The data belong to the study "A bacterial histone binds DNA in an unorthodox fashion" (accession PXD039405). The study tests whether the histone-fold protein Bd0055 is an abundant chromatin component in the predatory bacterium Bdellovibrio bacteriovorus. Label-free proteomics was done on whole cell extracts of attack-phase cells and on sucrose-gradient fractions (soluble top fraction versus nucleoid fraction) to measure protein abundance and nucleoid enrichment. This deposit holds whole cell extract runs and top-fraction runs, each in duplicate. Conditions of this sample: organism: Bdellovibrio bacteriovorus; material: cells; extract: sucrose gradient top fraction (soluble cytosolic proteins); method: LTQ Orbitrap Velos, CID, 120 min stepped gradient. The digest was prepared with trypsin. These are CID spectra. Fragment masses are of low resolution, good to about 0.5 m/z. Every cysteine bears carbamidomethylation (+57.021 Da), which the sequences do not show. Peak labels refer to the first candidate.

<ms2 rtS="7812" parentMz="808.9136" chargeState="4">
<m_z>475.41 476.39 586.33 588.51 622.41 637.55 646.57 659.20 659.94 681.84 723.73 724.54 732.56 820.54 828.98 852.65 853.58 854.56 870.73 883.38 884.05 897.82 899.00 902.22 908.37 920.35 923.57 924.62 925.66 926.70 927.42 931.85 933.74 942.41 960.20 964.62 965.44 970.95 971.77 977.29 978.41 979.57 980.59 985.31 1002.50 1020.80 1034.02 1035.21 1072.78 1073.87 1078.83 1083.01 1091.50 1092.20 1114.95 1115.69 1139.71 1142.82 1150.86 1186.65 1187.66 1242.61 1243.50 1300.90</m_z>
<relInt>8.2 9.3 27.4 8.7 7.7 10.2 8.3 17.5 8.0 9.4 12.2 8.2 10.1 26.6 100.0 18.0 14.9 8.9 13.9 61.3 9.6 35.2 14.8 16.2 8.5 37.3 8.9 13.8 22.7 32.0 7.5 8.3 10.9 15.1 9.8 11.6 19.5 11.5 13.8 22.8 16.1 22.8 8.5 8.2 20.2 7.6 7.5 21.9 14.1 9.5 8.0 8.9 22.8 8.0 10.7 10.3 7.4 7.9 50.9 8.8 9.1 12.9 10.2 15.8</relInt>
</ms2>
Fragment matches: y(5) = 586.33; y(7) = 820.54; y(14)^2 or b(22)^3 = 828.98; b(15)^2 = 870.73; b(23)^3 = 883.38; b(16)^2 = 920.35; b(19)^2 = 1114.95; b(20)^2 = 1150.86; b(22)^2 = 1242.61
Ranking: {"TSDAHVIRPELEDIYVNFEALAYPLNSR": "90%"}
PTMs: none
Bond coverage: 7 of 27
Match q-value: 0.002
Source protein: Transcription-repair-coupling factor (mfd, Q6MGN1)
Residues: 322-349
Protein's organism: Bdellovibrio bacteriovorus